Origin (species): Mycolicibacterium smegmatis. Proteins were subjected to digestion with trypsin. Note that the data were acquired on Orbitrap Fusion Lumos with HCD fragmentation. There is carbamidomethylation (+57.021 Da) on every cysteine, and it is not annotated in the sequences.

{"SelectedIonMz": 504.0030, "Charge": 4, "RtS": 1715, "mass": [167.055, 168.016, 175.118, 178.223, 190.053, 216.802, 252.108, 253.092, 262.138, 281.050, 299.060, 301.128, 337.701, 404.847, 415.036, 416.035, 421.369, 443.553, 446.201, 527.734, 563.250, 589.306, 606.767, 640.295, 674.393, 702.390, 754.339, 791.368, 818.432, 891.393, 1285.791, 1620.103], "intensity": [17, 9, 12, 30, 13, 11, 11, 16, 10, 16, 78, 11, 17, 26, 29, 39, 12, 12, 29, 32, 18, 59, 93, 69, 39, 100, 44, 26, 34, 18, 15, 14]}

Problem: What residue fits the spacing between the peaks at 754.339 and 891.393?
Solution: The peaks are 137.054 apart, matching histidine (H) with residue mass 137.059.

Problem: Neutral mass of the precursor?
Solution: 2011.983 Da, i.e. (m/z − 1.00728) × 4.

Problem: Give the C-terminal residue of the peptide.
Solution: R (arginine).

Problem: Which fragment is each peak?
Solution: 175.118 [y(1) +R], 640.295 [y(5)], 754.339 [y(6) +N], 891.393 [y(7) +H], 446.201 [y(7)^2+], 527.734 [y(8)^2+ +Y], 563.250 [y(9)^2+ +A], 606.767 [y(10)^2+ +S], 404.847 [y(10)^3+], 589.306 [b(5)], 702.390 [b(6) +L], 674.393 [a(6)], 252.108 [int(HN)], 301.128 [int(YH)]

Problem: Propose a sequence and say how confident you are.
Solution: IRFDGLVSAYHNPHCAR, probability 99%

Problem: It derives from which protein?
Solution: Glycine/D-amino acid oxidase (MSMEG_6471, A0R696), residues 189 to 205 (not unique: other genes encoding it, 1).

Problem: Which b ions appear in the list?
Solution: b5 and b6.

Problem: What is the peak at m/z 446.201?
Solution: The peak at m/z 446.201 belongs to y(7)^2+, i.e. the last 7 residues (HNPHCAR), charge 2+.

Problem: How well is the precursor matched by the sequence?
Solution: The m/z calculates to 504.0023, so the error is +1.5 ppm.